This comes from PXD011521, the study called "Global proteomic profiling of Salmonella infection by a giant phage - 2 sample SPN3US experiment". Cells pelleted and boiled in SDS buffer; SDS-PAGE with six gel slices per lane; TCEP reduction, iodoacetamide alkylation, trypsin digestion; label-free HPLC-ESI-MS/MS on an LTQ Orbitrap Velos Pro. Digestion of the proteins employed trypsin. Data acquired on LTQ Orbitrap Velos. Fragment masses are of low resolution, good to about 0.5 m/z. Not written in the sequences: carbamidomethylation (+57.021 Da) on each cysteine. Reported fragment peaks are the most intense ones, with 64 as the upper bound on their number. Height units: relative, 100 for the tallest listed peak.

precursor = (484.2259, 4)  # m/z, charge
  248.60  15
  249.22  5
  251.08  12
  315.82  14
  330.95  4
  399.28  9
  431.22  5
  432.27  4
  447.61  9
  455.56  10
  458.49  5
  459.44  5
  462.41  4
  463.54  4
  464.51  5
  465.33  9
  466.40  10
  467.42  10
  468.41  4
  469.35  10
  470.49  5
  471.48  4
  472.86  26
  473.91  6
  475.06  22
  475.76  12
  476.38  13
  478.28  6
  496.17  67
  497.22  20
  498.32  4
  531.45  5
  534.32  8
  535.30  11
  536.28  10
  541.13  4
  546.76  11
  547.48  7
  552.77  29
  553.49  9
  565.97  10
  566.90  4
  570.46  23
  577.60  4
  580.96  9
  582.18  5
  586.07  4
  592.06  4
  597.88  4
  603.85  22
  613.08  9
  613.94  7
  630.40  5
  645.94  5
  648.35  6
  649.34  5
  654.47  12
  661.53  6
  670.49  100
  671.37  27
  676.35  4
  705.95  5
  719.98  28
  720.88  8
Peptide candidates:
1. DYFDHHEPIANVPSHR (confidence 0.99)
Mods: none; Molecular formula: C86H120N26O26; Theoretical neutral mass: 1932.8867 Da; Precursor mass error: -6.3 ppm; Bond coverage: 5 of 15; Observed mass: 1932.874 Da
Peak assignments: 670.49 is b11++, 496.17 is y4+, 719.98 is b12++, 472.86 is b7++, 497.22 is y4+ isotope, 251.08 is a2+, 399.28 is y3+, 447.61 is y8++ or b11+++, 478.28 is y4-H2O+, 541.13 is b4+